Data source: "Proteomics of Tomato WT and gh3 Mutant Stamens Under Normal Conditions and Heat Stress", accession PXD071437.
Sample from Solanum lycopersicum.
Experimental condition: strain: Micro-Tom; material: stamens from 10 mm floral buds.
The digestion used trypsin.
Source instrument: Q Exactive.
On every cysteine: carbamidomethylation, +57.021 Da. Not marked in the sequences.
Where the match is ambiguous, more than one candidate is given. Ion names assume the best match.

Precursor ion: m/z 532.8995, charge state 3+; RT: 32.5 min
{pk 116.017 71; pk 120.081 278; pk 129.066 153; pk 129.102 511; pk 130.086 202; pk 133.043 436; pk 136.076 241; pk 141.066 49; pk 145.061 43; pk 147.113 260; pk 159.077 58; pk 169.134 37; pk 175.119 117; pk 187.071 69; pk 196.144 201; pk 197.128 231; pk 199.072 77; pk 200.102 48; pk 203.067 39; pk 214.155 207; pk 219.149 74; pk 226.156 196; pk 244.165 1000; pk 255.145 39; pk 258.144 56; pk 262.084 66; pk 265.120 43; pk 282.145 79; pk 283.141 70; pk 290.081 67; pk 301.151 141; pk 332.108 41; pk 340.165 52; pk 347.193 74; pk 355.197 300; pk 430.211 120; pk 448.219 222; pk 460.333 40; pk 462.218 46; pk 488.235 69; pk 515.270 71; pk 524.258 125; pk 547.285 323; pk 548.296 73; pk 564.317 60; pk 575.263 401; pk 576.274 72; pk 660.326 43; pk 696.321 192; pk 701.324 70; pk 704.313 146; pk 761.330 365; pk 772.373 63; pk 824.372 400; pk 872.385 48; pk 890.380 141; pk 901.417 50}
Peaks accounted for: 147.113 y1 +K, 244.165 y2 +P, 488.235 y4 +DE, 575.263 y5 +S, 704.313 y6 +E, 761.330 y7 +G, 890.380 y8 +E, 301.151 b3 +DGK, 448.219 b4 +F, 547.285 b5 +V, 129.102 y1-H2O, 130.086 y1-NH3, 226.156 y2-H2O, 355.197 y3-H2O, 283.141 b3-H2O, 430.211 b4-H2O, 145.061 a2, 159.077 internal-EG-CO, 187.071 internal-EG, 203.067 internal-SD, 262.084 internal-CE-CO, 290.081 internal-CE, 332.108 internal-ESD, 120.081 imm F, 133.043 imm C(cam)
Best candidate: DGKFVCEGESDEPK
Est. probability: 99%
Modified residues: only the fixed ones | Formula: C66H101N17O27S | Theoretical neutral mass: 1595.6774 Da | Mass error: -0.4 ppm | Stretches of unproven order: D1-K3, D11-E12
Probably mixed in: QIGAYADAEK [z=2] - 347.193 y3, 462.218 y4, 696.321 y6, 824.372 y8